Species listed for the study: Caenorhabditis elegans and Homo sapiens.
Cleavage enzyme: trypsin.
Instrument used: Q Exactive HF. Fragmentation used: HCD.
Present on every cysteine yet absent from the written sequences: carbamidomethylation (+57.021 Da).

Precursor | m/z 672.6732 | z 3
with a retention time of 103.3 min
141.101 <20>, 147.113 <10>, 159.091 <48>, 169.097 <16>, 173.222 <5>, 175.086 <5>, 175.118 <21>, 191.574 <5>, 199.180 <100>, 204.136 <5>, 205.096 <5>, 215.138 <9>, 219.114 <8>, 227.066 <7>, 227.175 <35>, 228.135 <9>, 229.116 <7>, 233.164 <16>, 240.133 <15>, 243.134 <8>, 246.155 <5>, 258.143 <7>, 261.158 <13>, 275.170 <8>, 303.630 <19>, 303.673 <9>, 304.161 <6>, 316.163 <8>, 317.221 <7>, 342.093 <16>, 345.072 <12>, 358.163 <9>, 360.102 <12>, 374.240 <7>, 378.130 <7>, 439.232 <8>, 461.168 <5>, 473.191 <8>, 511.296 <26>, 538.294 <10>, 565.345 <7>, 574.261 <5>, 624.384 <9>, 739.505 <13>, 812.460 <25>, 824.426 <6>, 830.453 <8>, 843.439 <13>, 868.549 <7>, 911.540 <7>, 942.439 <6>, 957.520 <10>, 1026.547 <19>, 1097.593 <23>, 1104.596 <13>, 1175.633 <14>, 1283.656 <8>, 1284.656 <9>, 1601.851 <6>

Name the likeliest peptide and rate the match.
LLEDDFWADVSTLHVQK
Probability correct: 99%
Alternative assignments: nothing close

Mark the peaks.
199.180 a(2); 159.091 imm. W; 227.175 b(2); 511.296 y(4); 812.460 y(7); 1097.593 y(10); 1026.547 y(9); 342.093 int EDD-18; 360.102 int EDD; 147.113 y(1); 215.138 int TL; 228.135 int VQ; 624.384 y(5); 1284.656 y(11)+i; 275.170 y(2); 1283.656 y(11); 439.232 int STLH; 243.134 int LE; 258.143 y(2)-17; 911.540 y(8); 378.130 int DDF; 374.240 y(3)

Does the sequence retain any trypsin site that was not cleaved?
Missed sites: 0.

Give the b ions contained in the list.
b2.

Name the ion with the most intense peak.
The signal at m/z 199.180 corresponds to a(2), namely the first 2 residues (LL), charge 1+, minus CO.